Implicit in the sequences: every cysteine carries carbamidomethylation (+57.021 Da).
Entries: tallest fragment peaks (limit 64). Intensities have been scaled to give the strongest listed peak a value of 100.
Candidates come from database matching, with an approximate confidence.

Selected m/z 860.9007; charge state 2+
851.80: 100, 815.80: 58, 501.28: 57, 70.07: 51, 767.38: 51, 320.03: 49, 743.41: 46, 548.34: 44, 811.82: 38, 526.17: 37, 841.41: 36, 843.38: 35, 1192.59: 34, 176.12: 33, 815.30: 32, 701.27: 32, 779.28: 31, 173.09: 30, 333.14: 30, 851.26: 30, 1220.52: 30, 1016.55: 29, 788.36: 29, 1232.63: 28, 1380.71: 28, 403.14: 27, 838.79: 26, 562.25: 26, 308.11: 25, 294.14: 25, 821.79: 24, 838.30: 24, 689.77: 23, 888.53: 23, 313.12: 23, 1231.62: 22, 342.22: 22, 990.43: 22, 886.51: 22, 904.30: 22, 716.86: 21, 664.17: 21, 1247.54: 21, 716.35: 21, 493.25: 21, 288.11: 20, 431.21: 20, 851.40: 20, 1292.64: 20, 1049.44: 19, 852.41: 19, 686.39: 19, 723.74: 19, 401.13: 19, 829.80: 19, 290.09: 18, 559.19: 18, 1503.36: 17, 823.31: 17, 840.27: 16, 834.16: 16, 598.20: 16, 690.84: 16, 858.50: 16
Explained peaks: 501.28 [y4] | 686.39 [y6 +GK] | 886.51 [y8 +SL] | 1231.62 [y11 +SEE] | 716.35 [y13^2 +AE] | 290.09 [b3 +SSD] | 1220.52 [b12] | 559.19 [b6-18] | 904.30 [b9-18] | 70.07 [immonium P] | 1232.63 [y11 iso1]
Peptide call: SSDAESEESLGKPWAK, probability 0.90
Theoretical neutral mass: 1719.7952 Da
Error: -4.8 ppm
Backbone bonds with an ion: 5 of 15
Organism: Equus caballus
Residues the ladder does not order: S1-D3, A4-E5, S6-E8, S9-L10, G11-K12, P13-K16

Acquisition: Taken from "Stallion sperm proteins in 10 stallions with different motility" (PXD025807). Origin (species): Equus caballus. Sample details: material: spermatozoa; method: reversed-phase UHPLC, positive ESI, Q-TOF, auto MS/MS, label-free. The proteins had been digested by trypsin. How were the ions fragmented? By CID.